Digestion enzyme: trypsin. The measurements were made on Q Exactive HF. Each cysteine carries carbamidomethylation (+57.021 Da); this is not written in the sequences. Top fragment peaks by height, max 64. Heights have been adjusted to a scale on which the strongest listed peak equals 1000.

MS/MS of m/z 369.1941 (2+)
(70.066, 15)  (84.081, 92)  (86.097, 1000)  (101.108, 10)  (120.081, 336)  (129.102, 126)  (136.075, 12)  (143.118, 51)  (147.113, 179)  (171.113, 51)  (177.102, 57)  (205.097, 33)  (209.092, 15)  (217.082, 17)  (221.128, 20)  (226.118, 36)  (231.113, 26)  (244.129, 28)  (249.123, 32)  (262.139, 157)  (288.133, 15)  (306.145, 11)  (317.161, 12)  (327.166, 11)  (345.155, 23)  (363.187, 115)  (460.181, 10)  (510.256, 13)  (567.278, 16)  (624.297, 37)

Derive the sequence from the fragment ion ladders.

Neutral mass 736.374 Da (precursor m/z 369.1941, 2+).

y ladder, read from the C-terminal end, beginning with water plus a proton (19.018):
y1 147.113: +128.095 = K
y2 262.139: +115.026 = D
y3 363.187: +101.048 = T
y4 510.256: +147.069 = F
y5 567.278: +57.022 = G
y6 624.297: +57.019 = G
Delta mass, final y ion to intact peptide (MH+): 113.08 = L/I

The peptide in the match is LGGFTDK, at 736.376 Da by calculation. The ladders do not distinguish L from I.

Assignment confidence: confident
Peaks accounted for:
m/z 84.081: Imm-K-NH3
m/z 86.097: Imm-L/I
m/z 101.108: Imm-K
m/z 120.081: Imm-F
m/z 129.102: y_1-H2O
m/z 143.118: a_2
m/z 147.113: y_1
m/z 171.113: b_2
m/z 177.102: int(GF-CO)
m/z 205.097: int(GF)
m/z 217.082: int(TD)
m/z 221.128: int(FT-CO)
m/z 231.113: int(FT-H2O)
m/z 244.129: y_2-H2O
m/z 249.123: int(FT)
m/z 262.139: y_2
m/z 288.133: int(GFT-H2O)
m/z 306.145: int(GFT)
m/z 363.187: y_3
m/z 510.256: y_4
m/z 567.278: y_5
m/z 624.297: y_6